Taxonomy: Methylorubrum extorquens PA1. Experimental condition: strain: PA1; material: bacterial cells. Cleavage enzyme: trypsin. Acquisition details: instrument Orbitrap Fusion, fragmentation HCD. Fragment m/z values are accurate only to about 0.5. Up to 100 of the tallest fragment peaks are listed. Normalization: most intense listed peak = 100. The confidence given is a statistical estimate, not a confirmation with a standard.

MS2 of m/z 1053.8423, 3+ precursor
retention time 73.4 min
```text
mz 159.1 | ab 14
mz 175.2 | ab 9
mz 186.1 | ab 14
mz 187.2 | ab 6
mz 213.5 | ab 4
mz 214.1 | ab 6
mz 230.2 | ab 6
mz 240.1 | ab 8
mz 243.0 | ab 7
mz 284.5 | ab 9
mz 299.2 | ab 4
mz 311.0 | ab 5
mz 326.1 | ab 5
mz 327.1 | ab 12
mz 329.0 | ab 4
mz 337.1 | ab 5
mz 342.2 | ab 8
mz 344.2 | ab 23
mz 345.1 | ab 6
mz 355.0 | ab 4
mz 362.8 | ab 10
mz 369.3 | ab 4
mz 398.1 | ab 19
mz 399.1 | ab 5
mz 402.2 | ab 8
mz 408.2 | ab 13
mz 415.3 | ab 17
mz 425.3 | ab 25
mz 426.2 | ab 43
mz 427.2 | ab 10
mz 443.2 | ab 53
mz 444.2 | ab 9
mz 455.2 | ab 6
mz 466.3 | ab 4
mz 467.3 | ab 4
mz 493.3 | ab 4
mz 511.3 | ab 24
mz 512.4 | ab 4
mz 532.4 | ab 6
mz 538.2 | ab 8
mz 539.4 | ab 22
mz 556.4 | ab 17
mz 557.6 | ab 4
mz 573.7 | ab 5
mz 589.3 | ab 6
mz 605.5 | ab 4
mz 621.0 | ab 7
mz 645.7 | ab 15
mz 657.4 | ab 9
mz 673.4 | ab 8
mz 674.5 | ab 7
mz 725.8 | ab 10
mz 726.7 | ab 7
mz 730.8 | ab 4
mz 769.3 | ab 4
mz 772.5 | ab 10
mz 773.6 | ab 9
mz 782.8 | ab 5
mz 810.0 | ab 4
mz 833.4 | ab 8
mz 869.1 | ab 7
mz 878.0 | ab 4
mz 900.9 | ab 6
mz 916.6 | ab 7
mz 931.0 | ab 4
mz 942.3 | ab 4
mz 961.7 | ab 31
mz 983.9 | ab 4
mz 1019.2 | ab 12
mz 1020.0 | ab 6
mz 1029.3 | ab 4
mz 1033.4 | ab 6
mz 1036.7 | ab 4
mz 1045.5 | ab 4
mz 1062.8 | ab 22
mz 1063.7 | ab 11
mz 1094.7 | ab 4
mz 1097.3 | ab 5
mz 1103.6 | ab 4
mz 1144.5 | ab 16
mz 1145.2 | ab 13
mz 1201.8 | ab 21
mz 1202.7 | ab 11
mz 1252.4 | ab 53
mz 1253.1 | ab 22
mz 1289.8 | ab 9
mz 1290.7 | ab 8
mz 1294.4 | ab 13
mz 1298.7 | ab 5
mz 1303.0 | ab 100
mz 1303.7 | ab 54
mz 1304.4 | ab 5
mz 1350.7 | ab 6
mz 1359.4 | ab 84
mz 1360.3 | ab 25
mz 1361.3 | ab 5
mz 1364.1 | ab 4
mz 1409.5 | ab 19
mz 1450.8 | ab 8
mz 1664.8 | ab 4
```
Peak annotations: y1+ +R (175.2) | y3+ +QV (402.2) | y6+ +TAV (673.4) | y7+ +V (772.5) | y9++ +YK (532.4) | y11+ +PE (1289.8) | y11++ (645.7) | y14+ +TNC[Carbamidomethyl] (1664.8) | y14++ (833.4) | y16++ +WA (961.7) | y17++ +D (1019.2) | y18++ +S (1062.8) | y19++ +Y (1144.5) | y20++ +D (1201.8) | y21++ +T (1252.4) | y22++ +T (1303.0) | y23++ +I (1359.4) | b3+ +TGA (230.2) | b4+ +N (344.2) | b5+ +V (443.2) | b6+ +I (556.4) | b7+ +T (657.4) | b4-H2O+ (326.1) | b4-NH3+ (327.1) | b5-H2O+ (425.3) | b5-NH3+ (426.2) | b6-H2O+ (538.2) | b6-NH3+ (539.4) | a5+ (415.3) | b5-NH3+ iso1 (427.2) | b5+ iso1 (444.2) | y11+ iso1 (1290.7)
Match: TGANVITTDYSDWATNC[Carbamidomethyl]PEYKVTAVQVR, 99%
PTMs: carbamidomethylation on C17 | Elemental formula: C137H211N37O47S | Precursor mass error: +2.3 ppm | Backbone bonds with an ion: 17 of 27